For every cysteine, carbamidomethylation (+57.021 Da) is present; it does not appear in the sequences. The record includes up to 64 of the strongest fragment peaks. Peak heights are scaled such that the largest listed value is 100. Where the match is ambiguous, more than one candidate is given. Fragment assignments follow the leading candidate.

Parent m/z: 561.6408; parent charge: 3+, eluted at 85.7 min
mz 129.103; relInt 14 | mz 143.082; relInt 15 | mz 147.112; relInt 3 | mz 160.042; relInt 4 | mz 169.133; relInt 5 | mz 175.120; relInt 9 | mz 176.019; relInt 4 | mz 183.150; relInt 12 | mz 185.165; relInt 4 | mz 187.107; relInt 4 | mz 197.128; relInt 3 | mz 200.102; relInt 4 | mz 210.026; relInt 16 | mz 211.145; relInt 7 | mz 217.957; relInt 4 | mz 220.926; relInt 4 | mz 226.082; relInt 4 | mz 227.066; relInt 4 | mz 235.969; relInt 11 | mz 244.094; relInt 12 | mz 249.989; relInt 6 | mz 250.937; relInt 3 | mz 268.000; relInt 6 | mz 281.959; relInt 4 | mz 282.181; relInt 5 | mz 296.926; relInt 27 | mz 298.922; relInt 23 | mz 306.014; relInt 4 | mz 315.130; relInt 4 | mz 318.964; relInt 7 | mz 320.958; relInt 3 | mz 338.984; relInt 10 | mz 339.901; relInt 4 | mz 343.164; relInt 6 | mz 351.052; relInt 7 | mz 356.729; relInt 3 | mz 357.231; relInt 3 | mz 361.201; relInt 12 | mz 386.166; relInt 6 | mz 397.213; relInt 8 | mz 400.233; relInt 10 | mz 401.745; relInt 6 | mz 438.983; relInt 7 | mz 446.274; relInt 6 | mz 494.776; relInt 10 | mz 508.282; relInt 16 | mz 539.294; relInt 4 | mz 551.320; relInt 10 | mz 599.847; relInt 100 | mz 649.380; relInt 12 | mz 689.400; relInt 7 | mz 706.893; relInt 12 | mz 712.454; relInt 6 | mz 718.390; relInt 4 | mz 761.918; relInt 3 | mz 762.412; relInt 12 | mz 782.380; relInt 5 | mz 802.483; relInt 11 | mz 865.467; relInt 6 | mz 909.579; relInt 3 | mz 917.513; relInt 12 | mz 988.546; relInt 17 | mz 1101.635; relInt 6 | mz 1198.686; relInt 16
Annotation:
* 143.08 = b2
* 169.13 = int VP-28
* 175.12 = y1
* 183.15 = int PL-28
* 197.13 = int VP
* 200.10 = int AQ
* 211.15 = int PL
* 244.09 = int QD
* 282.18 = int PLA
* 315.13 = int AQD
* 343.16 = int QDV
* 386.17 = b4
* 397.21 = int PLAD
* 401.75 = y7^2
* 446.27 = y4
* 494.78 = y9^2
* 551.32 = y10^2
* 599.85 = y11^2
* 649.38 = y12^2
* 689.40 = y6
* 706.89 = y13^2
* 761.92 = y14-18^2
* 762.41 = y14-17^2
* 802.48 = y7
* 917.51 = y8
* 988.55 = y9
* 1101.64 = y10
* 1198.69 = y11
Best hit: AAQDVPLADLKDTVAR
Match probability: 99%
Formula: C72H123N21O25
Mass error: +0.4 ppm
Bonds covered: 11 of 15
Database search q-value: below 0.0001
Measured neutral mass: 1681.901 Da
Order taken from the database: K11-D12, T13-A15

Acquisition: Peptides were generated by digestion with trypsin. The spectra were recorded on Q Exactive.